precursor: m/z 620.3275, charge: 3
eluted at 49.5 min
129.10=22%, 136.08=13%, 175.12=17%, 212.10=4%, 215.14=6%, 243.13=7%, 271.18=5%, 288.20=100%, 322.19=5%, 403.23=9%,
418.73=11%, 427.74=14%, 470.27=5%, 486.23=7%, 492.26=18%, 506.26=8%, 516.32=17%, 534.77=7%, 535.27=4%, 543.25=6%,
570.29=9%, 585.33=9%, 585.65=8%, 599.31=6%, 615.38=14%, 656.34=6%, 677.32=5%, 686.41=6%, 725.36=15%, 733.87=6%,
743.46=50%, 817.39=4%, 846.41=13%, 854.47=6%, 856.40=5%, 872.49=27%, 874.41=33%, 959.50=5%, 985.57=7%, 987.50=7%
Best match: [Carbamidomethyl]-ERAEISMLEGAVLDIR
Chance of being right: 0.40
Runners-up: E[Carbamidomethyl]RAEISMLEGAVLDIR (confidence 0.15); ERAE[Carbamidomethyl]ISMLEGAVLDIR (confidence 0.15)
Observed mass: 1857.961 Da
Ions assigned, assuming the first: 288.20 y2+, 874.41 b7+, 872.49 y8+, 175.12 y1+, 516.32 y4+, 725.36 b6-H2O+, 615.38 y5+, 427.74 y8-H2O++, 846.41 a7+, 403.23 y3+, 243.13 internal-EI, 985.57 y9+, 987.50 b8+, 854.47 y8-H2O+, 543.25 b4+, 686.41 y6+, 656.34 b5+, 215.14 internal-EI-CO, 271.18 y2-NH3+, 470.27 internal-RAEI, 856.40 b7-H2O+, 959.50 a8+

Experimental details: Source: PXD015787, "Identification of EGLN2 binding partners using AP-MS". Material from Homo sapiens was analysed. GST pull-down from cell lysates; proteins reduced, alkylated and trypsin-digested overnight; peptides desalted and analysed by nanoLC-MS/MS on Easy nLC 1000 coupled to Q Exactive HF. Recorded for this sample: material: cell lysate GST pull-down; extract: GST affinity purification, tryptic peptides. The sample was digested using trypsin. Which fragmentation method? HCD.